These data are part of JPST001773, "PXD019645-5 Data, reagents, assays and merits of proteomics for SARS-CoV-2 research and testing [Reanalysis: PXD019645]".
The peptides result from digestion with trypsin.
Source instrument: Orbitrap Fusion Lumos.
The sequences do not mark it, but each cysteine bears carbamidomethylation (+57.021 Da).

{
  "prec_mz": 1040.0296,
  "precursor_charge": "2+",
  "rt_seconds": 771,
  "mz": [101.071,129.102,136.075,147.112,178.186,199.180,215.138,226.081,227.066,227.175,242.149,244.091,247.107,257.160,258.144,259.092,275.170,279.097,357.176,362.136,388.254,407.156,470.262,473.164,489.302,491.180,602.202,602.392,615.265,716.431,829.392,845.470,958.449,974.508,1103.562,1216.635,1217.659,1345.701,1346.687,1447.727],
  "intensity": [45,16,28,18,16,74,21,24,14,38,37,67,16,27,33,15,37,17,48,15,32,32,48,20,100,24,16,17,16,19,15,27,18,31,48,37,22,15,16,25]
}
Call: LLQDYTELEEENITLQK
P(correct): 99%
PTMs: none
Elemental formula: C91H147N21O34
Mass error: +1.3 ppm
Matched intensity: 78%
Cleavages seen: 13 of 16
Measured neutral mass: 2078.045 Da
Order not shown by the fragments: Q3-D4, Y5-T6
Ions assigned: 489.30 y4; 199.18 a2; 244.09 QD internal; 470.26 b4; 357.18 LQD internal; 1103.56 y9; 101.07 imm(Q); 227.18 b2; 242.15 LQ internal; 1216.64 y10; 275.17 y2; 258.14 y2-NH3; 388.25 y3; 407.16 QDY internal; 974.51 y8; 136.08 imm(Y); 257.16 y2-H2O; 845.47 y7; 215.14 IT internal; 716.43 y6; 147.11 y1; 279.10 DY internal; 602.39 y5; 129.10 y1-H2O; 259.09 EE internal; 1345.70 y11